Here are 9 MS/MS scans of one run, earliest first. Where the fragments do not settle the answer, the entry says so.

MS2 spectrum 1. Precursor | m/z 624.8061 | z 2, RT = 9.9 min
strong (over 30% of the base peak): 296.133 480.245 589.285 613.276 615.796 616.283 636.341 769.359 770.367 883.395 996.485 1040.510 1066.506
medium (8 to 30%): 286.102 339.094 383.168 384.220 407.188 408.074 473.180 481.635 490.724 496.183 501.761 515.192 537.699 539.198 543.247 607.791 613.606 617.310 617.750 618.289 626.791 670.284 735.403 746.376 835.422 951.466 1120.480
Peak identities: 480.245 is y4, 636.341 is y6, 735.403 is y7, 1040.510 is y10, 589.285 is y11^2, 296.133 is b3, 383.168 is b4, 613.276 is b6, 670.284 is b7, 769.359 is b8, 883.395 is b9, 996.485 is b10, 615.796 is precursor-18^2, 616.283 is precursor-17^2, 384.220 is internal GVNL
Peptide call: AHSSMVGVNLPH [99%]

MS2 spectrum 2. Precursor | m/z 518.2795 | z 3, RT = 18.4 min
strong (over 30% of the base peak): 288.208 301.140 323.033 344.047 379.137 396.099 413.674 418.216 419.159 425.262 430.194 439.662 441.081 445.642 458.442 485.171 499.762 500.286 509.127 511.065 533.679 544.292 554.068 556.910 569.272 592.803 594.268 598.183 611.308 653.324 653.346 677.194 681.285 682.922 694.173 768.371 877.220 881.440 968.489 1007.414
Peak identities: 425.262 is y3, 653.346 is y5, 768.371 is y6, 968.489 is y8
Peptide call: KLETLSLN(+0.98)NNHLR [75%]

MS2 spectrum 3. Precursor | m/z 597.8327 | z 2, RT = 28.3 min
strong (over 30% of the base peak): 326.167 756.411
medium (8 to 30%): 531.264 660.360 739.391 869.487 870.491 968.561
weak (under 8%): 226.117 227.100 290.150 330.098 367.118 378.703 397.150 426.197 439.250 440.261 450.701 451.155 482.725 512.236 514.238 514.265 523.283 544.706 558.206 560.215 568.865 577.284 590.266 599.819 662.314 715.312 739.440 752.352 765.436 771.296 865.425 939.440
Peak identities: 531.264 is y4, 756.411 is y6, 869.487 is y7, 968.561 is y8, 227.100 is b2, 326.167 is b3, 439.250 is b4, 514.238 is y4-17, 739.391 is y6-17, 226.117 is internal PQ, 870.491 is y7 isotope
Peptide call: PEVLPKPQMR [80%]

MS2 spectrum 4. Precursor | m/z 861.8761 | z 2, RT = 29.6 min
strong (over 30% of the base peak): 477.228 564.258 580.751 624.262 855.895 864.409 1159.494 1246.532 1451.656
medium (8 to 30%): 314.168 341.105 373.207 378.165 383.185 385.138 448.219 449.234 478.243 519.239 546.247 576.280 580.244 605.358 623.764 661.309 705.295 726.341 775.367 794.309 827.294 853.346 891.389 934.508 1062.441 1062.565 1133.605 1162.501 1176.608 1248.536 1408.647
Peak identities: 448.219 is y3, 576.280 is y4, 775.367 is y6, 1062.441 is y9, 1159.494 is y10, 580.244 is y10^2, 1246.532 is y11, 623.764 is y11^2, 705.295 is y12^2, 314.168 is b3, 477.228 is b4, 564.258 is b5, 661.309 is b6, 546.247 is b5-18, 449.234 is a4, 853.346 is precursor-17^2, 378.165 is internal DVY
Peptide call: VDVYSPGDN(+0.98)QAQDWK [95%]

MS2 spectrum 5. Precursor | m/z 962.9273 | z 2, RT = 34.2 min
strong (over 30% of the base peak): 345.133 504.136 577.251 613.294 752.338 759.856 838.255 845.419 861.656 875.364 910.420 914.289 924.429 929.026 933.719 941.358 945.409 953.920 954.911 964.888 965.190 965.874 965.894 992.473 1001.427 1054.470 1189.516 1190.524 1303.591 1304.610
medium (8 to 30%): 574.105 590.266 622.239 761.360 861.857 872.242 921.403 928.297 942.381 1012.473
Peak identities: 577.251 is y5, 924.429 is y8, 1190.524 is y10, 759.856 is y13^2, 622.239 is b5, 1001.427 is b8, 953.920 is precursor-18^2
Peptide call: YNEQSLHESLFGEESR [85%]

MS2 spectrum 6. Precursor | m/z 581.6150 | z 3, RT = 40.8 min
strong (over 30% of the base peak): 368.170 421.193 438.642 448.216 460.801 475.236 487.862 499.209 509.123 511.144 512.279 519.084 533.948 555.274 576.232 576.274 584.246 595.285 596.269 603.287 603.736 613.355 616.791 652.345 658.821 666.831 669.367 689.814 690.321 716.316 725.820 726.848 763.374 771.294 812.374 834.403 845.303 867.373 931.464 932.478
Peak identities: 512.279 is y4, 763.374 is y6, 834.403 is y7, 931.464 is y8, 658.821 is y11^2, 533.948 is y14^3, 652.345 is b6, 812.374 is b7, 689.814 is b12^2, 716.316 is b13-18^2, 690.321 is b12^2 isotope
Peptide call: C(+39.99)GLIKPC(+57.02)PANHFAFK [35%]

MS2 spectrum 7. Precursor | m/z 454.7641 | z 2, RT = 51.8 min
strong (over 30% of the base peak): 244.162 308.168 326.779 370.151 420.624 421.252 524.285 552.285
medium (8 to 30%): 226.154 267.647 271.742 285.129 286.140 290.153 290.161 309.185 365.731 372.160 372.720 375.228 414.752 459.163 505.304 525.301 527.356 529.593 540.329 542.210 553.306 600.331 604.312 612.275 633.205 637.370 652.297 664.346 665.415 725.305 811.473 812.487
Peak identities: 244.162 is y2, 527.356 is y5, 811.473 is y7, 552.285 is b5, 226.154 is y2-18, 267.647 is b5-18^2, 372.720 is b7-18^2
Peptide call: PFHGLLPK [95%]

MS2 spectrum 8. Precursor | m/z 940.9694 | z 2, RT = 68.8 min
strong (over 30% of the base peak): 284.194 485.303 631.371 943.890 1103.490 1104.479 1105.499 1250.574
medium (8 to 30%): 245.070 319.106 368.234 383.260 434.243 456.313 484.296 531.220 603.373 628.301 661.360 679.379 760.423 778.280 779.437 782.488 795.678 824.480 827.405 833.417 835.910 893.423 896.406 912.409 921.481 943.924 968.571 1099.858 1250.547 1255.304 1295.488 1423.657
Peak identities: none made
Peptide call: unknown

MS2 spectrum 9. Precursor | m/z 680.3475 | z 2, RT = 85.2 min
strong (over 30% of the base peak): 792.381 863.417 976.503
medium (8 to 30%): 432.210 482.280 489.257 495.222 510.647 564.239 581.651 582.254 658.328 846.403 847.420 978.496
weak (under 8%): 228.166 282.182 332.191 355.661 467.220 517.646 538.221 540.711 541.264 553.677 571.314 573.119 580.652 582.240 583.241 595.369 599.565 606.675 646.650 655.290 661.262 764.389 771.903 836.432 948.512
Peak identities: 495.222 is b4, 582.254 is b5, 792.381 is b7, 863.417 is b8, 432.210 is b8^2, 976.503 is b9, 564.239 is b5-18, 467.220 is a4, 764.389 is a7, 948.512 is a9
Peptide call: HDELSPLALFAF [55%]

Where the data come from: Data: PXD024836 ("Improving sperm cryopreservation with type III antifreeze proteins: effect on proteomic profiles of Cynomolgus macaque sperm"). Sample conditions: organism: Macaca fascicularis; material: sperm. Digestion of the proteins employed trypsin. Tandem mass spectra were obtained on timsTOF Pro.